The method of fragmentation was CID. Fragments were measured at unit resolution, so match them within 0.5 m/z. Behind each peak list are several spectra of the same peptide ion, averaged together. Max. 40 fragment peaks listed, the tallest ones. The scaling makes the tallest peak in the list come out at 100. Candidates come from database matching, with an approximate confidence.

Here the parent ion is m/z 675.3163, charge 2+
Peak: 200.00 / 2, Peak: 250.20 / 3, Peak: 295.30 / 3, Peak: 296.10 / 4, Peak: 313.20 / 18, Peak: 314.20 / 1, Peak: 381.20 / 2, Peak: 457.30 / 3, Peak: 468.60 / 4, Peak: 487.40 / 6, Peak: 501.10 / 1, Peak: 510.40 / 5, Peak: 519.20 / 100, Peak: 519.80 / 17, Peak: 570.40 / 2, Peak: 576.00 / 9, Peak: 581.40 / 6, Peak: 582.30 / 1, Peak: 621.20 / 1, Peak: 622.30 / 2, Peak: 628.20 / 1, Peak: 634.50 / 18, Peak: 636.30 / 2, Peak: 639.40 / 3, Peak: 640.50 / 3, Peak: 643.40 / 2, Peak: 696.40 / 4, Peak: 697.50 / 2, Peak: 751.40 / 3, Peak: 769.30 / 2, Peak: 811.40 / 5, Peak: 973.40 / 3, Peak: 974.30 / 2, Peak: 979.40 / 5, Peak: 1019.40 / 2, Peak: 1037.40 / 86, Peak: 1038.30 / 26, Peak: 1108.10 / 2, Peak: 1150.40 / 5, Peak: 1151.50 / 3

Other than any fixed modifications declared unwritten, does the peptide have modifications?
Yes, the peptide bears oxidation on M11.

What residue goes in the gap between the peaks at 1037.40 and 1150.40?
Subtraction gives 113.00, which matches the residue mass of leucine or isoleucine (L/I) (113.08).

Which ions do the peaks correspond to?
381.20 -> y3; 581.40 -> y5; 696.40 -> y6; 811.40 -> y7; 1037.40 -> y9; 519.20 -> y9 2+; 1150.40 -> y10; 576.00 -> y10 2+; 313.20 -> b3; 510.40 -> y9-H2O 2+; 295.30 -> b3-H2O; 296.10 -> b3-NH3; 636.30 -> b6-H2O; 751.40 -> b7-H2O; 582.30 -> y5 isotope; 697.50 -> y6 isotope; 1038.30 -> y9 isotope; 1151.50 -> y10 isotope

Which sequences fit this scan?
1. QAIPEDDLSSM[Oxidation]K (99%)

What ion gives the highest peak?
What appears at m/z 519.20 is y9 2+, namely the last 9 residues (PEDDLSSMK), charge 2+.

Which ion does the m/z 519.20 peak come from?
m/z 519.20: y9 2+, the last 9 residues (PEDDLSSMK), charge 2+.

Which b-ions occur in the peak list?
b3.

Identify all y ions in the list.
y3, y5, y6, y7, y9 and y10.